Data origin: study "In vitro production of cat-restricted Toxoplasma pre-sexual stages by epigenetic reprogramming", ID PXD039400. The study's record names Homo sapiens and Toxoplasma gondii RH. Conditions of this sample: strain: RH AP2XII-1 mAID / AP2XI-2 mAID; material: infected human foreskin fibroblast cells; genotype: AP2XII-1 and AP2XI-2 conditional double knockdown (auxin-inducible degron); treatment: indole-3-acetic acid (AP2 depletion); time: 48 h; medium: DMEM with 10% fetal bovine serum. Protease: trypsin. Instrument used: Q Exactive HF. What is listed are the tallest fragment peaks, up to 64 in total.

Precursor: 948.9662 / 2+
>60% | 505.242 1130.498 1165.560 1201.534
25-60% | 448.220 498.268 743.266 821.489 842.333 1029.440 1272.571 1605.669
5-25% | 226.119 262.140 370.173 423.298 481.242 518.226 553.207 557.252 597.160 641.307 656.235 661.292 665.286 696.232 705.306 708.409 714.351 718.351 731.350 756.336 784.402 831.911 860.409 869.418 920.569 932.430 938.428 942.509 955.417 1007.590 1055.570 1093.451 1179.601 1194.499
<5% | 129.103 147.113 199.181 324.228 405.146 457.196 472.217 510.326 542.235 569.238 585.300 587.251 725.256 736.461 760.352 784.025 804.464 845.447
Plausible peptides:
1. FSPSANKPLIVSC[+47.9847]GWDK | high
Chemical formula: C84H129N21O27S
Calculated mass: 1895.9087 Da
Precursor error: +4.8 ppm
Matched intensity: 42%
Backbone bonds with an ion: 10 of 16
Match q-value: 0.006
Order not shown by the fragments: F1-S2, P3-K7, P8-L9
Fragment matches:
- 147.11: y1 +K
- 262.14: y2 +D
- 448.22: y3 +W
- 505.24: y4 +G
- 656.24: y5 +C[+47.9847]
- 743.27: y6 +S
- 842.33: y7 +V
- 955.42: y8 +I
- 1165.56: y10 +PL
- 831.91: y15^2
- 942.51: b9
- 129.10: y1-H2O
- 725.26: y6-H2O
- 731.35: y13-NH3^2
- 472.22: b5-H2O
- 587.25: b6-NH3
- 714.35: b7-H2O
- 324.23: PLI internal
- 370.17: PSAN internal
- 423.30: PLIV internal
- 498.27: PSANK internal
- 510.33: PLIVS internal